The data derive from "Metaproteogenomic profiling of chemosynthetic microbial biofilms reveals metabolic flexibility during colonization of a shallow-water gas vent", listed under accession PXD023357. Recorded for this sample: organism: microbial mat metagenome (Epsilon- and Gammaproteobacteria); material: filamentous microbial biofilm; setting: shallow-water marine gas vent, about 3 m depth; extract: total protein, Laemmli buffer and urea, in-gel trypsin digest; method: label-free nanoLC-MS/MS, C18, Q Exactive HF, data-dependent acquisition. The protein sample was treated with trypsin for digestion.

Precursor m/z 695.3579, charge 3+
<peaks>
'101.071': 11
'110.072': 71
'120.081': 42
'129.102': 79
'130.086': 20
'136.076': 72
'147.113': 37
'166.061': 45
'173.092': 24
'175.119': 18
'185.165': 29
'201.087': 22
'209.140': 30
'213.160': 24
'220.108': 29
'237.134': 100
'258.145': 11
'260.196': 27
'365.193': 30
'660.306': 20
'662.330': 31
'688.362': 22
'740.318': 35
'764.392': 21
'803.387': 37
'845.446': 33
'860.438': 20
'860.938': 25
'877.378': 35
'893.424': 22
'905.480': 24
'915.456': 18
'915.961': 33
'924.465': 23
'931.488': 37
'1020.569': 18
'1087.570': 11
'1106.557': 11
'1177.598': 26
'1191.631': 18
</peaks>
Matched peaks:
* 147.113 = y1
* 688.362 = y6
* 803.387 = y7
* 931.488 = y8
* 1191.631 = y10
* 860.438 = y14++
* 924.465 = y15++
* 662.330 = y16+++
* 237.134 = b2
* 365.193 = b3
* 893.424 = b7
* 129.102 = y1-H2O
* 130.086 = y1-NH3
* 258.145 = y2-NH3
* 915.456 = y15-H2O++
* 915.961 = y15-NH3++
* 209.140 = a2
* 101.071 = imm. Q
* 110.072 = imm. H
* 120.081 = imm. F
* 860.938 = y14++ 13C
Rank 1: VHQWNLDFIKDNELGQK (0.90)
PTMs: none
Chemical formula: C94H142N26O28
Calculated mass: 2083.0487 Da
Intensity explained: 58%
Observed mass: 2083.052 Da
Order not shown by the fragments: W4-D7, F8-I9, N12-Q16